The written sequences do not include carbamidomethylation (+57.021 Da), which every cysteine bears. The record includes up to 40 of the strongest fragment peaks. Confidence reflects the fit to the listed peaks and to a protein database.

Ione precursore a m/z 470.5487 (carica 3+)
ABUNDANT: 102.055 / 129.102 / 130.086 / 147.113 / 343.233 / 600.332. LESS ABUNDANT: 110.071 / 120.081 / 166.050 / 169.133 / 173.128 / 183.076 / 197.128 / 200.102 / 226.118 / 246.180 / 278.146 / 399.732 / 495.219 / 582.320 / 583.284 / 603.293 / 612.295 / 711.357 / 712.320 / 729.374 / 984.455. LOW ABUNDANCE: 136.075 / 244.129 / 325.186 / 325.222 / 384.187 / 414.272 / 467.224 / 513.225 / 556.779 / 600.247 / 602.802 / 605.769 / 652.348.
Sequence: AQKDS[Phospho]AEEGAPVK - confident
Precursor error: +0.5 ppm; Cleavages seen: 7 of 12; Observed mass: 1408.624 Da; Order not shown by the fragments: A1-Q2, K3-A6, E8-G9
Labelled peaks: y1 (147.11), y2 (246.18), y3 (343.23), y4 (414.27), y6 (600.33), y7 (729.37), y11²⁺ (605.77), b2 (200.10), y1-H2O (129.10), y1-NH3 (130.09), y3-H2O (325.22), y6-H2O (582.32), y10-H3PO4 (984.46), y11-H3PO4²⁺ (556.78), b2-NH3 (183.08), b6-H3PO4 (583.28), b7-H3PO4 (712.32), PV-CO internal (169.13), PV internal (197.13), GAP internal (226.12), KD internal (244.13), GAPV internal (325.19), imm. E (102.06)

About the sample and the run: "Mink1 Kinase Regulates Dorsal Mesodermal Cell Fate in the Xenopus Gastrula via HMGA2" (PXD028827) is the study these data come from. Species of origin: Xenopus tropicalis. Sample details: material: whole embryo lysate, soluble fraction; genotype: mink1 crispant; treatment: Cas9 with mink1 sgRNA injection; time: stage 12. Acquisition instrument: LTQ Orbitrap Elite.